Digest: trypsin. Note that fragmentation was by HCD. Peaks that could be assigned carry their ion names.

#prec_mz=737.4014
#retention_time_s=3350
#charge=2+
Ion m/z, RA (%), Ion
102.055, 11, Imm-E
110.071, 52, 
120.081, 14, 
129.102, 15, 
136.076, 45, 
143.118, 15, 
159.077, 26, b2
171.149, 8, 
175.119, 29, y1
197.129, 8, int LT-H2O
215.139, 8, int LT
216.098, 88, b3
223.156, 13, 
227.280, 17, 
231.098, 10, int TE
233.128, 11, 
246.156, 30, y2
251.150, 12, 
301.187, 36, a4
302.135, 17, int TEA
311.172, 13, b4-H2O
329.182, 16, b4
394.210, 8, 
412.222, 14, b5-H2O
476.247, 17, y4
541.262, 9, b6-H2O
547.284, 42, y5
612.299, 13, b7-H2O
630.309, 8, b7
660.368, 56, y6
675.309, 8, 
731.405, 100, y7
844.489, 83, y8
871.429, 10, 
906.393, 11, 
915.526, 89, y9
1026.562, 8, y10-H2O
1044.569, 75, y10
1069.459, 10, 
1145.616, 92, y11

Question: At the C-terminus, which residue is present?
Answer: Arginine (R).

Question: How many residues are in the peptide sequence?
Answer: The peptide is 15 residues long.

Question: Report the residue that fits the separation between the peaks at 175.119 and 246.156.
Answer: A difference of 71.037 is observed; it matches alanine (A), residue mass 71.037.

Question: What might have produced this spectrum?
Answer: TGGLTEALALATEAR, secure

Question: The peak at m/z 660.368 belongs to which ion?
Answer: The signal at m/z 660.368 corresponds to y6, namely the last 6 residues (LATEAR), charge 1+.